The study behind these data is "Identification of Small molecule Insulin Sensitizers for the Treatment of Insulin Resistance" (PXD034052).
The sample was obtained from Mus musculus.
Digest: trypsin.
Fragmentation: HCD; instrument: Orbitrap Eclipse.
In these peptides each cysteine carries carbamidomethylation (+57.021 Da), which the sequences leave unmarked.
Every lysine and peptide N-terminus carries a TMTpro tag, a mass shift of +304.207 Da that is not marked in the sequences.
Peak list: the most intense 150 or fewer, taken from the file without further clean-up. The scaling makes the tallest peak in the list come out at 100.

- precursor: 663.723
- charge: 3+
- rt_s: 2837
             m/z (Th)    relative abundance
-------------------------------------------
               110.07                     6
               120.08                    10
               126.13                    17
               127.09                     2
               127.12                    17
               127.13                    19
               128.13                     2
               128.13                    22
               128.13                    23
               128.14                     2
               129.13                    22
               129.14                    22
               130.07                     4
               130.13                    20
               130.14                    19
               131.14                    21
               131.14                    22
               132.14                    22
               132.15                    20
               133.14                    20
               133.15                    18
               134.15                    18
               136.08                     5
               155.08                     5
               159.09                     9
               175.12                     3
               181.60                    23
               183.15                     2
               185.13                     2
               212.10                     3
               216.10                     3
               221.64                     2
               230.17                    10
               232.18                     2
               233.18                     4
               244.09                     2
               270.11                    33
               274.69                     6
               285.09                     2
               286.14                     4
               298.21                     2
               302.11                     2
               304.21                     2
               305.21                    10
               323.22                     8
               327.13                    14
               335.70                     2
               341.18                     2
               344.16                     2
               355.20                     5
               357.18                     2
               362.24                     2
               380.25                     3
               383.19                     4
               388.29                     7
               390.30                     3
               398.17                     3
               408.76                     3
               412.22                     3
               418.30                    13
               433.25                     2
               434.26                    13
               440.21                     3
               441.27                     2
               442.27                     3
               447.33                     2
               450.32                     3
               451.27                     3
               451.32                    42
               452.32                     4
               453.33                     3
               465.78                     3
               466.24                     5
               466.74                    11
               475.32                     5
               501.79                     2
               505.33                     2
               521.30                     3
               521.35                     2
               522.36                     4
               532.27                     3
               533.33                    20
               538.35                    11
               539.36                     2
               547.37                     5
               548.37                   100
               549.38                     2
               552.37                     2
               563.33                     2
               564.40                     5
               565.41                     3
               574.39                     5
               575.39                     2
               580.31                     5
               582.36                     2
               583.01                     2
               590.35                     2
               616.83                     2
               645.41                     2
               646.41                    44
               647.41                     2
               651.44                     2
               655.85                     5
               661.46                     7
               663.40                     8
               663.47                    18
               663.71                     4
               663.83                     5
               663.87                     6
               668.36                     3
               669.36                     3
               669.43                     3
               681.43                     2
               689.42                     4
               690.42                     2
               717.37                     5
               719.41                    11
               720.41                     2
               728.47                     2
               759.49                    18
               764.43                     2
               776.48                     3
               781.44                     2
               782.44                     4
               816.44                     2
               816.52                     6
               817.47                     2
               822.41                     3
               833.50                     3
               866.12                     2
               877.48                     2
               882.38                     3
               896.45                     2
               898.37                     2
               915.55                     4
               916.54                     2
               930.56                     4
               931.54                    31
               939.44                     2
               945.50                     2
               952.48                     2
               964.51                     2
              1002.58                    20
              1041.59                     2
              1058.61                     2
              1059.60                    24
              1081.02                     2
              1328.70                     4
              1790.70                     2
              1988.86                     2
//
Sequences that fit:
  EVLLGDAGPGDLPK (99%)
Modifications: only the fixed ones
Formula: C77[13C]14H151N17[15N]4O27
Theoretical neutral mass: 1988.1439 Da
Share of listed intensity explained: 67%
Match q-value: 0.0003
Taxon: Mus musculus
Precursor neutral mass: 1988.147 Da
Residues the ladder does not order: none
Annotation: tag reporter (126.13), int. GP-CO (127.09), tag reporter (127.12), tag reporter (127.13), tag reporter (128.13), tag reporter (128.13), tag reporter (128.13), tag reporter (128.14), tag reporter (129.13), tag reporter (129.14), tag reporter (130.13), tag reporter (130.14), tag reporter (131.14), tag reporter (131.14), tag reporter (132.14), tag reporter (132.15), tag reporter (133.14), tag reporter (133.15), tag reporter (134.15), int. GP (155.08), int. GPG (212.10), int. GDA (244.09), int. PGD (270.11), y2++ (274.69), int. LGD (286.14), intact tag (305.21), int. GPGD (327.13), int. LGDA (357.18), int. PGDL (383.19), b1 (434.26), y1 (451.32), y1 isotope (452.32), y6++ (465.78), a2 (505.33), y8-NH3++ (521.30), b2 (533.33), y2 (548.37), y2 isotope (549.38), b3 (646.41), b3 isotope (647.41), y3 (661.46), b4 (759.49), y4 (776.48), b5 (816.52), y5 (833.50), y6 (930.56), b6 (931.54), b7 (1002.58), b8-H2O (1041.59), b8 (1059.60), b11 (1328.70)